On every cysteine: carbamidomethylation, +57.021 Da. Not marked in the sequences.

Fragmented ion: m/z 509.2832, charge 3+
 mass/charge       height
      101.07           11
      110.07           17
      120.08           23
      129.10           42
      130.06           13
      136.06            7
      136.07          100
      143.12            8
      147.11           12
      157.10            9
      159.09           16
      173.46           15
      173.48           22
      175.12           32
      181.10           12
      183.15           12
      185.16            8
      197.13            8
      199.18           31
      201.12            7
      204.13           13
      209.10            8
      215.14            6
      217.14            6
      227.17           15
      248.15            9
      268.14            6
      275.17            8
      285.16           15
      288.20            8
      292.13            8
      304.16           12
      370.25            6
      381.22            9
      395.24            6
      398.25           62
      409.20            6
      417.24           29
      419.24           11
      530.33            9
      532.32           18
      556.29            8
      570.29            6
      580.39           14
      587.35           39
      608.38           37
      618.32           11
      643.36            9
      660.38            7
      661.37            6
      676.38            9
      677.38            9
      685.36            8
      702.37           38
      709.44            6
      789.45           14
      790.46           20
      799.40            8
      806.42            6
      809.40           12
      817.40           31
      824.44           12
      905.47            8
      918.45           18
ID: QRIPLTDN[+0.9840]GLIER
Conf.: 0.98
Cleavages seen: 11 of 12
Neutral mass: 1524.828 Da
Residues whose order the peaks leave open: Q1-R2
Fragment ions: {"175.12": "y(1)+", "304.16": "y(2)+", "417.24": "y(3)+", "530.33": "y(4)+", "587.35": "y(5)+", "702.37": "y(6)+", "817.40": "y(7)+", "409.20": "y(7)++", "918.45": "y(8)+", "285.16": "b(2)+", "398.25": "b(3)+", "248.15": "b(4)++", "608.38": "b(5)+", "799.40": "y(7)-H2O+", "556.29": "y(10)-NH3++", "268.14": "b(2)-NH3+", "381.22": "b(3)-NH3+", "101.07": "a(1)+", "370.25": "a(3)+", "580.39": "a(5)+"}

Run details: The sample under study is from Labeo rohita. Sample conditions: material: intestine tissue; treatment: vehicle (PBS injection); time: 48 hours post infection. Digestion protease: trypsin. The mass spectrometer used was Orbitrap Fusion, with HCD as the fragmentation method.